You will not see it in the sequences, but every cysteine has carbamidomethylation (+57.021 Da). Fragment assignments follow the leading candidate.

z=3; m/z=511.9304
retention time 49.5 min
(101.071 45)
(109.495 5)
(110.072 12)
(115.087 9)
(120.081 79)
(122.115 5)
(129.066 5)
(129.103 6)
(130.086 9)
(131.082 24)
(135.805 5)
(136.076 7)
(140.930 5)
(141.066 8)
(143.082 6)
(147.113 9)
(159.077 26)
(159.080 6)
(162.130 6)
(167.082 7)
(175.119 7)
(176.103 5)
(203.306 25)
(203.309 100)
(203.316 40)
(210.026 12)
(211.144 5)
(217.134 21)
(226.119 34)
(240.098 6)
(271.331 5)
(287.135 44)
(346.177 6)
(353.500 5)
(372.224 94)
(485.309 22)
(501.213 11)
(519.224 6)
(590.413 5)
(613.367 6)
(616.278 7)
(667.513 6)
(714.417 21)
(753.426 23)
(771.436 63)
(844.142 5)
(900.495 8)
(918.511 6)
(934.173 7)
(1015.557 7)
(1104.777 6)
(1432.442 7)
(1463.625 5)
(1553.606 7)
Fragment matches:
y1	147.11
y3	372.22
y4	485.31
y5	613.37
y6	714.42
y7	771.44
y8	918.51
y9	1015.56
b2	159.08
b3	287.14
b5	519.22
b6	616.28
y1-18	129.10
y1-17	130.09
y7-18	753.43
y8-18	900.50
b2-18	141.07
b5-18	501.21
a2	131.08
int(IP)	211.14
int(PQ)	226.12
int(TPF)	346.18
immonium Q	101.07
immonium F	120.08
Putative peptide: TGQMTPFGTQIPQK [very high, 99%]
Chemical formula: C67H108N18O21S
Monoisotopic mass: 1532.7657 Da
Precursor error: +2.4 ppm
Intensity explained: 62%
Bond coverage: 10 of 13
Protein match: DNA excision repair protein ERCC-6 (ERCC6, Q03468)
Position in protein: 242-255
Taxon: Homo sapiens
Order not shown by the fragments: T1-G2, M4-T5, P12-Q13

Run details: Sample species: Homo sapiens. For digestion, trypsin was used. Fragmentation by HCD.